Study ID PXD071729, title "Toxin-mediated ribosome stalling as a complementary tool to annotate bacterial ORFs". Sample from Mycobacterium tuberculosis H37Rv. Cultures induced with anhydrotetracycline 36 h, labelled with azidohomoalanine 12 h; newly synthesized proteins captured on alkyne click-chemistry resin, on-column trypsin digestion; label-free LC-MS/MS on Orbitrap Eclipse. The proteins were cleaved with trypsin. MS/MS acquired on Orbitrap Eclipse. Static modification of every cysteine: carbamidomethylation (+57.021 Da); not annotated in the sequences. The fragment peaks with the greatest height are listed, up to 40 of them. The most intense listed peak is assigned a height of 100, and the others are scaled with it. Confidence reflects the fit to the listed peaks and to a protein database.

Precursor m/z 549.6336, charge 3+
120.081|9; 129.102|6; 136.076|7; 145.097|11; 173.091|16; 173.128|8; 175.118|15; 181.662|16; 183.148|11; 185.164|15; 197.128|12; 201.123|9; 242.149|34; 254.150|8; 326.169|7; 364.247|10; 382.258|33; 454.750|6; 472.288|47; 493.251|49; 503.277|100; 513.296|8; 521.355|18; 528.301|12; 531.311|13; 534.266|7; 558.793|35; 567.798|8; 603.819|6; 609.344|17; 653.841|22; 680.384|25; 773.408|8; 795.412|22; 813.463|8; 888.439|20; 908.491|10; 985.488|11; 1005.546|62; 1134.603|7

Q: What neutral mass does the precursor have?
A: 1645.879 Da. Working: subtract the proton mass 1.00728 from the m/z, then multiply by 3.

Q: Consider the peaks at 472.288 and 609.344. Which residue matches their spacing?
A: Difference 137.056, in line with histidine (H) (residue mass 137.059).

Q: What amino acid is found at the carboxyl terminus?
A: Arginine, i.e. R.

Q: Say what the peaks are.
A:
175.118  y1
472.288  y4
609.344  y5
680.384  y6
795.412  y7
908.491  y8
454.750  y8^2+
1005.546  y9
503.277  y9^2+
567.798  y10^2+
653.841  y12^2+
242.149  b3
558.793  y10-H2O^2+
145.097  internal TA-CO
173.091  internal TA
173.128  internal VT-CO
201.123  internal VT
326.169  internal PLD
534.266  internal PLDAH

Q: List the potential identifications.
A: GALVTAEPLDAHPSLR, probability 99%

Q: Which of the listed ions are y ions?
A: y1, y4, y5, y6, y7, y8, y9, y10 and y12.

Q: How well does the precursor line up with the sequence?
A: m/z (calc) = 549.6335; error = +0.1 ppm.